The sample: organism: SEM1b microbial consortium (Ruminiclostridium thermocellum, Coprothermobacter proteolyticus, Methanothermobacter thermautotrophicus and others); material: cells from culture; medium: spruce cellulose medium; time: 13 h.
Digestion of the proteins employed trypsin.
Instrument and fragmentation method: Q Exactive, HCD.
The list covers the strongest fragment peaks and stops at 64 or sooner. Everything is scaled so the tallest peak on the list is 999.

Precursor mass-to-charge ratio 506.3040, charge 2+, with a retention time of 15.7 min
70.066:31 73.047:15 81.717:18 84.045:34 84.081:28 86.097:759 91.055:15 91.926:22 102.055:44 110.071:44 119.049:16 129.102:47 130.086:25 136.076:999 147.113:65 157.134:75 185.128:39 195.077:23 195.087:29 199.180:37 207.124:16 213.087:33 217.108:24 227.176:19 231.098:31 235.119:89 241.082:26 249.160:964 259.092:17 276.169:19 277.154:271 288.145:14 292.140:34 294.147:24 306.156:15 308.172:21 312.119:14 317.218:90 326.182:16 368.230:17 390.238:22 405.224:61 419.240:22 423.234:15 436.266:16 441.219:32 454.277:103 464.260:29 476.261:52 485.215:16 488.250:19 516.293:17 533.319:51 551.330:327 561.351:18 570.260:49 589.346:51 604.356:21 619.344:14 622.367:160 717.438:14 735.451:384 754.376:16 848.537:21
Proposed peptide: YIIAPHGLK
Certainty: very strong, 99%
Molecular formula: C49H78N12O11
Mass error: +2.1 ppm
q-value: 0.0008
Protein match: Large ribosomal subunit protein uL2 (rplB, A3DJH5)
Position in protein: 103-111
Species: Acetivibrio thermocellus
Stretches of unproven order: G7-L8
Peak identities:
mz,ion
70.07,imm(P)
84.08,imm(K-NH3)
86.10,imm(L/I)
110.07,imm(H)
129.10,y1-H2O
130.09,y1-NH3
136.08,imm(Y)
147.11,y1
157.13,internal IA-CO
185.13,internal IA
195.09,internal HG
199.18,internal II-CO
207.12,internal PH-CO
227.18,internal II
235.12,internal PH
249.16,a2
276.17,y5++
277.15,b2
292.14,internal PHG
306.16,internal APH
308.17,internal HGL
317.22,y3
368.23,y7++
390.24,b3
405.22,internal PHGL
419.24,internal IAPH
436.27,y4-H2O
454.28,y4
551.33,y5
622.37,y6
735.45,y7
848.54,y8